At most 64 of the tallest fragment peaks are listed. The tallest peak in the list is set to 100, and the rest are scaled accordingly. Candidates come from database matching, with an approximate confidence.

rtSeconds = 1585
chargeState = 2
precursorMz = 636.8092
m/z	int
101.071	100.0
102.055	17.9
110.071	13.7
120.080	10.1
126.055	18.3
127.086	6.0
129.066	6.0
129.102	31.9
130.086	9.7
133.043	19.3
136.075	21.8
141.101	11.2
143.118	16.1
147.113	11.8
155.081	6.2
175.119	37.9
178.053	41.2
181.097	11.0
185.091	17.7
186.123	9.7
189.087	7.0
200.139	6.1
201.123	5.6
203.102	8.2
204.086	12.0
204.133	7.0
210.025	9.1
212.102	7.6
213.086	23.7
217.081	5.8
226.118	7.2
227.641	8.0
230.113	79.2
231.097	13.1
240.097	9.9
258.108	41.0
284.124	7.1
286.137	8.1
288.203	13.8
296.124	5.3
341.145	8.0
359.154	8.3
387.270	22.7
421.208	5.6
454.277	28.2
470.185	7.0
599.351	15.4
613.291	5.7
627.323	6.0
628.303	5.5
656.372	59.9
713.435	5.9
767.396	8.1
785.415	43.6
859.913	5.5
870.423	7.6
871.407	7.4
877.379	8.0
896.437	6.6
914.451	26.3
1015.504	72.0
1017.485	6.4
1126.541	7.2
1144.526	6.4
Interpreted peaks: y1 at 175.119, y2 at 288.203, y3 at 387.270, y5 at 599.351, y6 at 656.372, y7 at 785.415, y8 at 914.451, y9 at 1015.504, b1 at 129.066, b2 at 258.108, b3 at 359.154, y7-H2O at 767.396, y10-H2O at 1126.541, b2-H2O at 240.097, b3-H2O at 341.145, b4-H2O at 470.185, a1 at 101.071, a2 at 230.113, internal GP-CO at 127.086, internal GP at 155.081, internal PD-CO at 185.091, internal ET-CO at 203.102, internal PD at 213.086, internal ET at 231.097, internal EGP at 284.124, immonium E at 102.055
Suggested sequence: (cam)-AETEEGPDVLR
Probability correct: 80%
Also possible: AE(cam)TEEGPDVLR (prob. 5%)
Positional isomers that this scan does not fully resolve.
Observed mass: 1271.604 Da

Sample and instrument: Cleaved with trypsin. For these measurements the instrument was Q Exactive and fragmentation was done by HCD.